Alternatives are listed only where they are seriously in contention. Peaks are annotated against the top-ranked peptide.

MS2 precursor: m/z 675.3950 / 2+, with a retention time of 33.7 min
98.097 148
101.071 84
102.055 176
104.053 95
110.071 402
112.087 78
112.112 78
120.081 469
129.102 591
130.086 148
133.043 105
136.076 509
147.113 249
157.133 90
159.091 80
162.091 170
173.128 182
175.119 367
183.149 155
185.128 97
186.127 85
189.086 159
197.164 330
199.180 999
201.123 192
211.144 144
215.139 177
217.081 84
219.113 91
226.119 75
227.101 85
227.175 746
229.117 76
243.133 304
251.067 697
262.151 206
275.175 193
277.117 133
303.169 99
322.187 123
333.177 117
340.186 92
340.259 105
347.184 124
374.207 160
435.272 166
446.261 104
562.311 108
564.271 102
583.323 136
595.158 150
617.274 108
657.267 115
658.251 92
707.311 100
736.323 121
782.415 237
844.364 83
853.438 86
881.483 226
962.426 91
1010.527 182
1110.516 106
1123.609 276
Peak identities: {"y1 +K": 147.11, "y3 +GE": 333.18, "y4 +L": 446.26, "y5 +H": 583.32, "y7 +AQ": 782.42, "y8 +V": 881.48, "y9 +E": 1010.53, "y10 +L": 1123.61, "y10^2+": 562.31, "b2 +LI": 227.18, "b3 +L": 340.26, "y1-H2O": 129.10, "y1-NH3": 130.09, "y6-H2O^2+": 347.18, "a2": 199.18, "imm. Q": 101.07, "imm. E": 102.06, "imm. H": 110.07}
ID: LILEVAQHLGEK
Posterior probability: 99%
PTMs: none
Molecular formula: C61H104N16O18
Precursor mass error: +3.0 ppm
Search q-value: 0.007
Residues the ladder does not order: A6-Q7, G10-E11

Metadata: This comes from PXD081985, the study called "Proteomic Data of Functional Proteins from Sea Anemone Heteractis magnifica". Proteins of the sea anemone Heteractis magnifica tentacle and column were profiled by integrating transcriptome and shotgun proteomics to catalogue venom and functional protein families. This deposit holds tissue proteome runs; the tissues were compared descriptively. Tissue lysed in urea buffer with protease inhibitors, 10 kDa ultrafiltration, TCEP reduction, iodoacetamide alkylation, acetone precipitation, trypsin digestion, C18 desalting; Easy-nanoLC 1200 with Q Exactive Plus, positive mode, HCD data-dependent acquisition. The sample: organism: Heteractis magnifica; material: tentacle tissue. Digestion enzyme: trypsin. Tandem mass spectra were obtained by HCD.